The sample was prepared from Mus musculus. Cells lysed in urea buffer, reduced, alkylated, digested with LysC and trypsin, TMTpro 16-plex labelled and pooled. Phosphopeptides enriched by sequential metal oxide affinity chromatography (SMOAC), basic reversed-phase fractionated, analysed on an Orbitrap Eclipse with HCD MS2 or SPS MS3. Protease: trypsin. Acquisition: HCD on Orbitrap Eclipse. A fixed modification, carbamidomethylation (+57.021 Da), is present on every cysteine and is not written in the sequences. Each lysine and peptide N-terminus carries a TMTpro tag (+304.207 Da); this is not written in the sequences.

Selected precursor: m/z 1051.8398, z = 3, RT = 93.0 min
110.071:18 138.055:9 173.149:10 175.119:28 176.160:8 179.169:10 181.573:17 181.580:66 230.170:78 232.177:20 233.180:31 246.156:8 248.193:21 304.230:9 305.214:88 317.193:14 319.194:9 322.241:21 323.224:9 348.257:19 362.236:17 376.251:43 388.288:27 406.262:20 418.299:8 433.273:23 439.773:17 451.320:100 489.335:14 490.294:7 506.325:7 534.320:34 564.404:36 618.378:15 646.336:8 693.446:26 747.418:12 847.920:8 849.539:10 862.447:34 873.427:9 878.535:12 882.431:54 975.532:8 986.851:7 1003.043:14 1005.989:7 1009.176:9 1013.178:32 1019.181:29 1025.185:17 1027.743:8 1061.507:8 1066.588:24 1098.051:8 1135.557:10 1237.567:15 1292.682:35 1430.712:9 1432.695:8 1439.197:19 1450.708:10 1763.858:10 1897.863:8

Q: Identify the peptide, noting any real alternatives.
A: ALEEDLCRQTSSS[Phospho]PEGCGVEIK
Confidence: 0.95

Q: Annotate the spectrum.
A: 451.320 [y1]; 564.404 [y2]; 693.446 [y3]; 849.539 [y5]; 1066.588 [y7]; 1292.682 [y9]; 376.251 [b1]; 489.335 [b2]; 618.378 [b3]; 747.418 [b4]; 862.447 [b5]; 975.532 [b6]; 1135.557 [b7]; 646.336 [b8^2]; 847.920 [b12^2]; 1763.858 [b13-H3PO4]; 882.431 [b13-H3PO4^2]; 348.257 [a1]; 1019.181 [p-H3PO4^3]; 305.214 [tag ion]

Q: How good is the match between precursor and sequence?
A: Computed m/z 1051.8412, giving -1.3 ppm error.

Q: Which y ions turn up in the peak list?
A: y1, y2, y3, y5, y7 and y9.